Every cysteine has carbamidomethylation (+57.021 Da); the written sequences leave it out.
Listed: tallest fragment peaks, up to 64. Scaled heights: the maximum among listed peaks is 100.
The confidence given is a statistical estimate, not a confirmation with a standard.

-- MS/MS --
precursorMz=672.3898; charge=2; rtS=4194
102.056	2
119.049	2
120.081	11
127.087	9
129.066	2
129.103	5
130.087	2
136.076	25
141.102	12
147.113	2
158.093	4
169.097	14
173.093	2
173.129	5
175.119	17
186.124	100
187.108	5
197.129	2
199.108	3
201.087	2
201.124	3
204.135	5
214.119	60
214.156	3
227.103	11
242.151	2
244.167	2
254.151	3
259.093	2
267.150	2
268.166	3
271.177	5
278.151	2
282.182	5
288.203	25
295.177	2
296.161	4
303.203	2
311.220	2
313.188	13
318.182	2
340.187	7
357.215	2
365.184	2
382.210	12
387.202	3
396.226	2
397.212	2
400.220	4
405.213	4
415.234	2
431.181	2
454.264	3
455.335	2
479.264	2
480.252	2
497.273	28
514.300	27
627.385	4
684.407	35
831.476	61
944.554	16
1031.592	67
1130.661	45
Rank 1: NVVSIFGIPELR
P(correct): 99%
Alternative assignments: none
Elemental formula: C62H102N16O17
Theoretical neutral mass: 1342.7609 Da
Explained intensity: 84%
Stretches of unproven order: N1-V2, P9-E10
Interpreted peaks: y1 175.119; y2 288.203; y4 514.300; y5 627.385; y6 684.407; y7 831.476; y8 944.554; y9 1031.592; y10 1130.661; b2 214.119; b3 313.188; b4 400.220; y1-NH3 158.093; y2-NH3 271.177; y4-NH3 497.273; b3-H2O 295.177; b3-NH3 296.161; b4-H2O 382.210; a2 186.124; VS-H2O internal 169.097; SI-CO internal 173.129; VS internal 187.108; PE-CO internal 199.108; SI internal 201.124; PE internal 227.103; GIP internal 268.166; IFG internal 318.182; IPE internal 340.187; GIPE internal 397.212; SIFG internal 405.213; FGIP internal 415.234; imm. E 102.056; imm. F 120.081

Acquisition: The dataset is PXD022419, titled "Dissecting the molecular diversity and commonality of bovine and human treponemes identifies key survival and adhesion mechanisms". The sample: material: cell pellet. Proteolysis was carried out with trypsin. For these measurements the instrument was Q Exactive.